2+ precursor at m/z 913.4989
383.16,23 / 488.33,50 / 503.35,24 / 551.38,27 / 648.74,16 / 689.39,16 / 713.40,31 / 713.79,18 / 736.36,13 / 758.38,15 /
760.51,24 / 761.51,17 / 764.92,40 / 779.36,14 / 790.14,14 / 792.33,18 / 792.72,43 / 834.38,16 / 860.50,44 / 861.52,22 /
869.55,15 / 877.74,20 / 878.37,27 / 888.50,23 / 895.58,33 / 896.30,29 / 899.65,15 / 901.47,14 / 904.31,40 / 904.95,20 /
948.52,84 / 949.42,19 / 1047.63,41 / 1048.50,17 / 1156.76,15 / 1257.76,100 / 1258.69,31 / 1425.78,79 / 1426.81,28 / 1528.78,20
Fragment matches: {"503.35": "y4", "689.39": "y6", "760.51": "y7", "861.52": "y8", "948.52": "y9", "1047.63": "y10", "1257.76": "y12", "1425.78": "y14", "713.40": "y14 2+", "792.72": "y16 2+", "779.36": "b8", "383.16": "b4-H2O", "551.38": "b6-H2O", "860.50": "b9-H2O", "904.31": "precursor-H2O 2+", "949.42": "y9 13C", "1048.50": "y10 13C", "1258.69": "y12 13C", "1426.81": "y14 13C"}
Proposed peptide: ELSAPAPLVSTASVQVTR
Estimated probability: 99%
PTMs: none
Molecular formula: C79H136N22O27
Mass error: -6.2 ppm
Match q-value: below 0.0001
Protein: Phospholipase B-like (AB1Y20_006561, A0AB34J112)
Species: Prymnesium parvum

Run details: organism=Prymnesium parvum. Experimental condition: strain: 12B1; material: lyophilized cell pellet; extract: tryptic peptides (urea/SDS lysate). Peptides were produced with trypsin as the protease. The fragmentation method was CID, and the measurements were made on Orbitrap Fusion. Fragment masses are of low resolution, good to about 0.5 m/z.